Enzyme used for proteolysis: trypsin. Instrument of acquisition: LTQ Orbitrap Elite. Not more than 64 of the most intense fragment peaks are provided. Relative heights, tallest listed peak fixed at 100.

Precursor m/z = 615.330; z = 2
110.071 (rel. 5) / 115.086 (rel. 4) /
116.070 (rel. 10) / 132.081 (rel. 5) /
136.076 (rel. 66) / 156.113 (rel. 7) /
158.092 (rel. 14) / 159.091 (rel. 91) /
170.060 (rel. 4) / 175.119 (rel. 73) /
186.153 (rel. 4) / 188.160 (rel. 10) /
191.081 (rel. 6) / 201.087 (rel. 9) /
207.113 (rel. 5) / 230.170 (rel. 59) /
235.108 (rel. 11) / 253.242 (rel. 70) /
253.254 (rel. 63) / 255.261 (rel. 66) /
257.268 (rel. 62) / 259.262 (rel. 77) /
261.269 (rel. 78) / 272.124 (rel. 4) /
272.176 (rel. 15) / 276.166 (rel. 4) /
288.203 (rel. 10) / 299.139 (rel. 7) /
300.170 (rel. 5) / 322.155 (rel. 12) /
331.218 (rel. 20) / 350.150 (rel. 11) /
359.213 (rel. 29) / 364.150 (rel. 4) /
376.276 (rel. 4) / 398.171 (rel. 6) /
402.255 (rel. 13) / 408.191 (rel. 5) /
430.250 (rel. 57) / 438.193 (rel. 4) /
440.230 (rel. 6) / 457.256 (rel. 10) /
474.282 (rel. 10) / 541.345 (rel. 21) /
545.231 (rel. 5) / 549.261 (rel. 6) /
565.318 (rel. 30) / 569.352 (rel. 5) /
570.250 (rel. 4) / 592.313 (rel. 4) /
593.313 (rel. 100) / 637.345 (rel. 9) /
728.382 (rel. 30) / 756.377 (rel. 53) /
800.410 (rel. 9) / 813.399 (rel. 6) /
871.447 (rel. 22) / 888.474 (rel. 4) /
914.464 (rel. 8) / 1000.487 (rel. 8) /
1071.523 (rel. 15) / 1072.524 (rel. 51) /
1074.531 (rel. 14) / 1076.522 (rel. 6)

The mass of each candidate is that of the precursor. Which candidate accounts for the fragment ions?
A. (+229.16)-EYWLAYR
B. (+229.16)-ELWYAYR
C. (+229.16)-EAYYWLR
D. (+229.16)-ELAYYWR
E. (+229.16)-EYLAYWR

Answer C: (+229.16)-EAYYWLR. Looking at matched b and y ions, we get 3 for A, 3 for B, 10 for C, 3 for D and 3 for E.

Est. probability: 99%
Labelled peaks: 136.076: immonium Y, 158.092: y1-NH3, 159.091: immonium W, 175.119: y1, 207.113: int(AY-CO), 230.170: intact tag, 235.108: int(AY), 272.176: int(WL-CO), 288.203: y2, 300.170: int(WL), 322.155: int(YW-CO), 331.218: a1, 350.150: int(YW), 359.213: b1, 398.171: int(AYY), 402.255: a2, 430.250: b2, 457.256: y3-NH3, 474.282: y3, 565.318: a3, 593.313: b3, 637.345: y4, 728.382: a4, 756.377: b4, 800.410: y5, 871.447: y6